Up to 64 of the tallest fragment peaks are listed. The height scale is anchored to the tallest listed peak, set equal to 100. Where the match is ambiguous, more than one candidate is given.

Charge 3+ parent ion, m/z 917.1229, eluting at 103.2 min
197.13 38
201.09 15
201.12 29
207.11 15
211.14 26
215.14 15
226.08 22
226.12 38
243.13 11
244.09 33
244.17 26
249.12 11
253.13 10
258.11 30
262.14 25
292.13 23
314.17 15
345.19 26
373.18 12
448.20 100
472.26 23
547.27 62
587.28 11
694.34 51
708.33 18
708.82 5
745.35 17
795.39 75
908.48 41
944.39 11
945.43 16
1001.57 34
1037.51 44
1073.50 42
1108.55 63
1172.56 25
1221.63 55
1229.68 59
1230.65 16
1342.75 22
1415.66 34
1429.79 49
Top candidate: GPAFVDSAAEQVNEILAELTFVGEDK, near certain
Modified residues: none
Elemental formula: C122H189N29O43
Monoisotopic mass: 2748.3494 Da
Mass error: -0.9 ppm
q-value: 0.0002
Residues whose order the peaks leave open: G1-A3, F4-V5, S7-A8, A9-E10, N13-E14, G23-E24, D25-K26
Ion assignments: 197.13 (internal LT-H2O); 201.09 (internal AE); 215.14 (internal LT); 226.08 (internal NE-H2O); 226.12 (b3); 243.13 (internal EI); 244.09 (internal NE); 249.12 (internal TF); 258.11 (internal EQ); 262.14 (y2); 314.17 (internal LAE); 373.18 (y3-H2O); 448.20 (y4); 472.26 (b5); 547.27 (y5); 587.28 (b6); 694.34 (y6); 745.35 (b8); 795.39 (y7); 908.48 (y8); 945.43 (b10); 1037.51 (y9); 1073.50 (b11); 1108.55 (y10); 1172.56 (b12); 1221.63 (y11); 1415.66 (b14)

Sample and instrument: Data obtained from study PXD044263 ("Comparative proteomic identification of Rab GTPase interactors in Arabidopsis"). The specimen is from Arabidopsis thaliana. Experimental condition: strain: Col-0; material: roots; treatment: naphthyl acetic acid; dose: 5 µM; time: 3 days after treatment (17 days growth); medium: 0.3x Murashige and Skoog, 1% sucrose, liquid; extract: anti-GFP co-immunoprecipitation of crosslinked microsomes. Enzyme used for proteolysis: trypsin. Which instrument? Q Exactive.